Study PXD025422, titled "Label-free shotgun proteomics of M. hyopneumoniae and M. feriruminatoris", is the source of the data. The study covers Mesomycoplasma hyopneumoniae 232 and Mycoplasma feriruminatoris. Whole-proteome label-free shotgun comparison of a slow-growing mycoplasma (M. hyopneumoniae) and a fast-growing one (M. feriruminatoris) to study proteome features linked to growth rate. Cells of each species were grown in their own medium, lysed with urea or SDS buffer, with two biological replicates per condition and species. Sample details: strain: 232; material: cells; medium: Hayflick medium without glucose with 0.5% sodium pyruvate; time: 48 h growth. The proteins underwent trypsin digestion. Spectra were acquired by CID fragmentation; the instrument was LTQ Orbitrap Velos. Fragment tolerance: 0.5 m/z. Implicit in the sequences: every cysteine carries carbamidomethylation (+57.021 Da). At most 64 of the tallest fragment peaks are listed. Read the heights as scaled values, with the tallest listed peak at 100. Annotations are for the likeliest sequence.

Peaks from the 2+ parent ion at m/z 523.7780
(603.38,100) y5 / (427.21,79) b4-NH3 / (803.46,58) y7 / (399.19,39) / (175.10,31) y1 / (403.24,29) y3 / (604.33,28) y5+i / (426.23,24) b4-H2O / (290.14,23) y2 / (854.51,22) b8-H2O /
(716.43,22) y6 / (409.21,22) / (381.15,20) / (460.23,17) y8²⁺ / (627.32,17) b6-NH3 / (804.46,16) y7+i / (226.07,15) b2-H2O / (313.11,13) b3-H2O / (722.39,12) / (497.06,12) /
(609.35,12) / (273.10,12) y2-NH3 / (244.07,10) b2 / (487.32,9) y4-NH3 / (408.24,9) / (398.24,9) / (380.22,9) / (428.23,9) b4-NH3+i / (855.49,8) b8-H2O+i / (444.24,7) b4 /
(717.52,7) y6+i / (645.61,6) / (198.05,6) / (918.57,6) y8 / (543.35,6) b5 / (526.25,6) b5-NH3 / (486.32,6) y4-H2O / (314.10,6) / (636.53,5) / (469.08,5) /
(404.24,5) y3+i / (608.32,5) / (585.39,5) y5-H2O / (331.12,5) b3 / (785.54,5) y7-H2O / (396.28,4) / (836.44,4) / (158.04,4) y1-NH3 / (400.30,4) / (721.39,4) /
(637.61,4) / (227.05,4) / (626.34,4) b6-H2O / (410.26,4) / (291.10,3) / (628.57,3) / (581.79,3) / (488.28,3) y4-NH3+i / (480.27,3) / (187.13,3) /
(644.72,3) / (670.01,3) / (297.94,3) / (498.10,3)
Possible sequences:
1. QDSLVTIDR - 99%
Error: +1.0 ppm | Intensity explained: 72% | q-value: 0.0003 | Protein: DJ-1/PfpI domain-containing protein (mhp127, Q601S4) | Position in protein: 133-141 | Species: Mesomycoplasma hyopneumoniae